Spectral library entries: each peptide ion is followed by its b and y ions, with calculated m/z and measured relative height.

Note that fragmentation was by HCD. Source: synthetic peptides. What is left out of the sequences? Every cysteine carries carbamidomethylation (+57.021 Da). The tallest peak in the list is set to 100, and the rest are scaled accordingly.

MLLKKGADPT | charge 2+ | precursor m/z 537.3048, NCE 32
120.066 / 4 <y(1)>
217.118 / 100 <y(2)>
245.132 / 41 <b(2)>
332.145 / 4 <y(3)>
358.216 / 6 <b(3)>
415.243 / 14 <y(8)^2>
429.249 / 9 <b(8)^2>
471.785 / 15 <y(9)^2>
477.776 / 7 <b(9)^2>
486.311 / 3 <b(4)>
588.299 / 18 <y(6)>
671.427 / 2 <b(6)>
716.394 / 29 <y(7)>
742.464 / 11 <b(7)>
829.478 / 44 <y(8)>
857.491 / 44 <b(8)>
942.562 / 9 <y(9)>

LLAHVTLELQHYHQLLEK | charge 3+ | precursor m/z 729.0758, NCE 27
147.113 / 29 <y(1)>
227.175 / 30 <b(2)>
276.155 / 19 <y(2)>
298.213 / 4 <b(3)>
389.239 / 8 <y(3)>
435.271 / 27 <b(4)>
502.324 / 11 <y(4)>
534.340 / 22 <b(5)>
628.362 / 9 <b(11)^2>
654.857 / 11 <y(10)^2>
719.378 / 19 <y(11)^2>
767.441 / 22 <y(6)>
775.920 / 9 <y(12)^2>
778.423 / 10 <b(13)^2>
826.444 / 73 <y(13)^2>
842.452 / 21 <b(14)^2>
875.978 / 100 <y(14)^2>
877.514 / 21 <b(8)>
898.994 / 30 <b(15)^2>
930.504 / 22 <y(7)>
944.507 / 43 <y(15)^2>
955.536 / 21 <b(16)^2>
980.026 / 80 <y(16)^2>
1020.057 / 26 <b(17)^2>
1067.563 / 10 <y(8)>

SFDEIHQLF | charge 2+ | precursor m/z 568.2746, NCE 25
166.086 / 40 <y(1)>
235.108 / 39 <b(2)>
279.170 / 5 <y(2)>
350.135 / 15 <b(3)>
407.229 / 2 <y(3)>
429.193 / 10 <b(7)^2>
479.177 / 8 <b(4)>
485.735 / 6 <b(8)^2>
524.759 / 6 <y(8)^2>
544.288 / 17 <y(4)>
592.261 / 1 <b(5)>
657.372 / 13 <y(5)>
729.320 / 5 <b(6)>
786.414 / 13 <y(6)>
857.379 / 22 <b(7)>
901.441 / 100 <y(7)>
970.463 / 33 <b(8)>
1048.510 / 2 <y(8)>

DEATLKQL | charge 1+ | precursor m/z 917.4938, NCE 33
245.077 / 60 <b(2)>
260.160 / 23 <y(2)>
316.114 / 63 <b(3)>
388.255 / 76 <y(3)>
417.162 / 100 <b(4)>
501.340 / 13 <y(4)>
530.246 / 17 <b(5)>
602.387 / 7 <y(5)>
658.341 / 4 <b(6)>
673.424 / 4 <y(6)>
786.399 / 40 <b(7)>
802.467 / 3 <y(7)>

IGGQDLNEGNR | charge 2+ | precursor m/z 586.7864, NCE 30
171.113 / 25 <b(2)>
175.119 / 6 <y(1)>
228.134 / 11 <b(3)>
346.183 / 31 <y(3)>
356.193 / 13 <b(4)>
471.220 / 18 <b(5)>
473.223 / 5 <y(8)^2>
475.226 / 25 <y(4)>
501.734 / 7 <y(9)^2>
530.244 / 11 <y(10)^2>
589.269 / 64 <y(5)>
702.353 / 42 <y(6)>
817.380 / 76 <y(7)>
945.438 / 7 <y(8)>
1002.460 / 33 <y(9)>
1059.481 / 100 <y(10)>